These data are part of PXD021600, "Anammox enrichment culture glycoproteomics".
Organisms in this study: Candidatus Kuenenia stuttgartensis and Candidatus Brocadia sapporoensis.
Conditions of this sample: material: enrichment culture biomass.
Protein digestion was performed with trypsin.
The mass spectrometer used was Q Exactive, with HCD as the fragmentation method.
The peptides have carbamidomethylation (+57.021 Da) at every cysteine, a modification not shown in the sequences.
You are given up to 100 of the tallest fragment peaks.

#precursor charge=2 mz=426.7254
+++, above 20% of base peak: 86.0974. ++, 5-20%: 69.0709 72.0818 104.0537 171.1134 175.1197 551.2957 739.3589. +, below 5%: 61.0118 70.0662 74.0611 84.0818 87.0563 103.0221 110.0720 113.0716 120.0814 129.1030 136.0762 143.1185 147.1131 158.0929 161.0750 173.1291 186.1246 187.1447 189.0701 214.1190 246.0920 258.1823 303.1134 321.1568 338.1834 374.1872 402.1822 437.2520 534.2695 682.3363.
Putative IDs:
- IGMNVYR (0.99)
Modifications: none
Molecular formula: C37H61N11O10S
Theoretical neutral mass: 851.4324 Da
Precursor error: +4.6 ppm
Backbone bonds with an ion: 6 of 6
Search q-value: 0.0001
Species: Kuenenia stuttgartiensis
Precursor neutral mass: 851.436 Da
Order taken from the database: none
Peak assignments:
immonium V 72.08
immonium L/I 86.10
immonium N 87.06
immonium M 104.05
immonium Y 136.08
a2 143.12
y1-17 158.09
internal GM-28 161.08
b2 171.11
y1 175.12
internal NV-28 186.12
internal GM 189.07
internal NV 214.12
internal MN 246.09
internal GMN 303.11
y2-17 321.16
y2 338.18
internal GMNV 402.18
y3 437.25
y4-17 534.27
y4 551.30
y5 682.34
y6 739.36